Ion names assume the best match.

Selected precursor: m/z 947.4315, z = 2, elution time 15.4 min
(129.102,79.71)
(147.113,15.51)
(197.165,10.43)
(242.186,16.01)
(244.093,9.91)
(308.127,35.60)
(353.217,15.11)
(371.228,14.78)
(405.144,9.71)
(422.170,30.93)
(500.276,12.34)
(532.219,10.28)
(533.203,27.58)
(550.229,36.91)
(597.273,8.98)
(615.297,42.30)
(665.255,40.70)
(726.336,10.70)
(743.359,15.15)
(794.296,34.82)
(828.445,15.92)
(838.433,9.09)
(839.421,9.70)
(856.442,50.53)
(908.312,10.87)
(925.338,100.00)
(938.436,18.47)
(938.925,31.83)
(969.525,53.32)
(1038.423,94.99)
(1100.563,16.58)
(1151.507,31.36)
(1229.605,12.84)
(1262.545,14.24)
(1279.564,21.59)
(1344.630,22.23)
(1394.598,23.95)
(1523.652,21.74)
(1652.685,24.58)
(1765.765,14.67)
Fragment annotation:
129.102 y1-H2O
147.113 y1
242.186 b2
244.093 DQ internal
308.127 y2
353.217 b3-H2O
371.228 b3
405.144 y3-NH3
422.170 y3
500.276 b4
532.219 y4-H2O
533.203 y4-NH3
550.229 y4
615.297 b5
665.255 y5
726.336 b6-NH3
743.359 b6
794.296 y6
828.445 a7
838.433 b7-H2O
839.421 b7-NH3
856.442 b7
908.312 y7-NH3
925.338 y7
938.436 p-H2O^2
938.925 p-NH3^2
969.525 b8
1038.423 y8
1100.563 b9
1151.507 y9
1229.605 b10
1262.545 y10-NH3
1279.564 y10
1344.630 b11
1394.598 y11
1652.685 y13
1765.765 y14
Leading candidate: KLEEDQIIMEDQNC[+58.0055]K
Estimated confidence: 0.90
Species: Mus musculus

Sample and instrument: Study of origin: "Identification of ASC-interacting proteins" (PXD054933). Organism of origin: Mus musculus. Conditions of this sample: material: bone marrow-derived macrophages; genotype: Asc knockout; treatment: LPS plus ATP; dose: LPS 500 ng/mL, ATP 5 mM; extract: anti-ASC immunoprecipitation. Cleavage enzyme: trypsin. MS instrument: Q Exactive HF | fragmentation: HCD.